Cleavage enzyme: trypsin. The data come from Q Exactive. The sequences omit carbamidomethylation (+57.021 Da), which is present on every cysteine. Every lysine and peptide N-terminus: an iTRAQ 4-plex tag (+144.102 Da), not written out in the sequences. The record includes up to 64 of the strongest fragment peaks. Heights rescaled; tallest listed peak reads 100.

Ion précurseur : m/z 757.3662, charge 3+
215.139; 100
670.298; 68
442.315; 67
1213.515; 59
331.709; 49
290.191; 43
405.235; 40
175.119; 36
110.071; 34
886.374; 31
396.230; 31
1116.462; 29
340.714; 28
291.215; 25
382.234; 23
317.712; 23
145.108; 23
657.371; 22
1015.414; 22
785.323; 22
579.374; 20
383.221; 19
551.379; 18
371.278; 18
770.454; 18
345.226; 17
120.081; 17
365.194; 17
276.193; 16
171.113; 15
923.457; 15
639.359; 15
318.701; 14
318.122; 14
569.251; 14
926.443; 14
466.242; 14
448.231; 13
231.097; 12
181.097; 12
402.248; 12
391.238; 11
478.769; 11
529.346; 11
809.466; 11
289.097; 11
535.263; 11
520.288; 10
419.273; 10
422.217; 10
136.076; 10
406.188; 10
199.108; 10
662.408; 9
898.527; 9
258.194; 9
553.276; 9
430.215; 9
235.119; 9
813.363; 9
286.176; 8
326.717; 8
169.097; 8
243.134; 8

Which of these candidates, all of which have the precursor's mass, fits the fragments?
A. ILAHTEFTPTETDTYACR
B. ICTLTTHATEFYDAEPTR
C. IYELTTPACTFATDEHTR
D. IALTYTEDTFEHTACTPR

Answer: A
b and y ions that find a matching peak: 18 for A, 2 for B, 2 for C and 3 for D.

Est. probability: 0.99
Peak labels: imm H = 110.071; imm F = 120.081; imm Y = 136.076; tag ion = 145.108; int(TP-CO) = 171.113; y1+ = 175.119; int(TP-H2O) = 181.097; int(TP) = 199.108; int(TE) = 231.097; b1+ = 258.194; b4++ = 290.191; y2-NH3+ = 318.122; b5-H2O++ = 331.709; b5++ = 340.714; b2+ = 371.278; b6-H2O++ = 396.230; b6++ = 405.235; y3+ = 406.188; b3+ = 442.315; b7++ = 478.769; b8-H2O++ = 520.288; a4+ = 551.379; y4+ = 569.251; b4+ = 579.374; b5-H2O+ = 662.408; y5+ = 670.298; y6+ = 785.323; b6+ = 809.466; y7+ = 886.374; y8+ = 1015.414; y9+ = 1116.462; y10+ = 1213.515